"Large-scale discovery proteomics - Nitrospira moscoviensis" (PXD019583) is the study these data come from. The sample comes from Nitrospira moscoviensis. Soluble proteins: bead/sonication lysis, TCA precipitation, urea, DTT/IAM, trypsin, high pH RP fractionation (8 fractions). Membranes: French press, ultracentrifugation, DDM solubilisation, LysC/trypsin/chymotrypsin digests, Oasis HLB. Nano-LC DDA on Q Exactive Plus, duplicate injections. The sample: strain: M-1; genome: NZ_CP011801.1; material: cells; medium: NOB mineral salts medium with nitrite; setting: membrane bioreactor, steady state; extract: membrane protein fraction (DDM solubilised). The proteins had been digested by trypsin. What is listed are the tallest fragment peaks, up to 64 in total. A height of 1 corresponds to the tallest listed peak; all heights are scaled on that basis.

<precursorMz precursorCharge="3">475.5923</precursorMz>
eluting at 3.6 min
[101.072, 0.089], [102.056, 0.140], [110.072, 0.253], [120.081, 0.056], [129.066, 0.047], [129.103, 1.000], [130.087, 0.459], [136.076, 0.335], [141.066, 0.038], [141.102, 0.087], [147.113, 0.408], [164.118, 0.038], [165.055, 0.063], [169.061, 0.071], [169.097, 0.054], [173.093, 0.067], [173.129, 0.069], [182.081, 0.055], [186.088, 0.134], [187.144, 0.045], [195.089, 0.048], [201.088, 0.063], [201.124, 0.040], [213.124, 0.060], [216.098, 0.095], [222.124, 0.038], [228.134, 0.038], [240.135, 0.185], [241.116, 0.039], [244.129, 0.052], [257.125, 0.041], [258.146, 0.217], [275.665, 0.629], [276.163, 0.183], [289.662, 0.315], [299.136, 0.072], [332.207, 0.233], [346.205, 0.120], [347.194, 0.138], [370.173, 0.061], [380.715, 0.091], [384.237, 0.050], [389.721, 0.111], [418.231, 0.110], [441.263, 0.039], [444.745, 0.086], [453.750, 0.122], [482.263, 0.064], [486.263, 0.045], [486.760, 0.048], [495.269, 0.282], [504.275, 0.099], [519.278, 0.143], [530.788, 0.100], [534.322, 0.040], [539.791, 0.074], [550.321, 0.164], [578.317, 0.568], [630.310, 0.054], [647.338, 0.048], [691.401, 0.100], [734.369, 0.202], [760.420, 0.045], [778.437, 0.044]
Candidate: VQRGHLSQTAAEK 99%
Formula: C59H101N21O20
Monoisotopic mass: 1423.7532 Da
Bonds covered: 9 of 12
Peaks accounted for:
[101.072, 0.089] [Q immonium], [102.056, 0.140] [E immonium], [110.072, 0.253] [H immonium], [120.081, 0.056] [?], [129.066, 0.047] [?], [129.103, 1.000] [y1-18], [130.087, 0.459] [y1-17], [136.076, 0.335] [?], [141.066, 0.038] [?], [141.102, 0.087] [?], [147.113, 0.408] [y1], [164.118, 0.038] [?], [165.055, 0.063] [?], [169.061, 0.071] [?], [169.097, 0.054] [?], [173.093, 0.067] [int(TA)], [173.129, 0.069] [int(LS-28)], [182.081, 0.055] [?], [186.088, 0.134] [?], [187.144, 0.045] [?], [195.089, 0.048] [int(GH)], [201.088, 0.063] [int(AE)], [201.124, 0.040] [int(LS)], [213.124, 0.060] [?], [216.098, 0.095] [int(SQ)], [222.124, 0.038] [?], [228.134, 0.038] [b2], [240.135, 0.185] [?], [241.116, 0.039] [?], [244.129, 0.052] [int(TAA)], [257.125, 0.041] [?], [258.146, 0.217] [y2-18], [275.665, 0.629] [?], [276.163, 0.183] [?], [289.662, 0.315] [b5^2+], [299.136, 0.072] [?], [332.207, 0.233] [?], [346.205, 0.120] [b6^2+], [347.194, 0.138] [y3], [370.173, 0.061] [?], [380.715, 0.091] [b7-18^2+], [384.237, 0.050] [b3], [389.721, 0.111] [b7^2+], [418.231, 0.110] [y4], [441.263, 0.039] [?], [444.745, 0.086] [b8-18^2+], [453.750, 0.122] [b8^2+], [482.263, 0.064] [?], [486.263, 0.045] [?], [486.760, 0.048] [?], [495.269, 0.282] [b9-18^2+], [504.275, 0.099] [b9^2+], [519.278, 0.143] [y5], [530.788, 0.100] [b10-18^2+], [534.322, 0.040] [?], [539.791, 0.074] [b10^2+], [550.321, 0.164] [a5], [578.317, 0.568] [b5], [630.310, 0.054] [y6-17], [647.338, 0.048] [y6], [691.401, 0.100] [b6], [734.369, 0.202] [y7], [760.420, 0.045] [b7-18], [778.437, 0.044] [b7]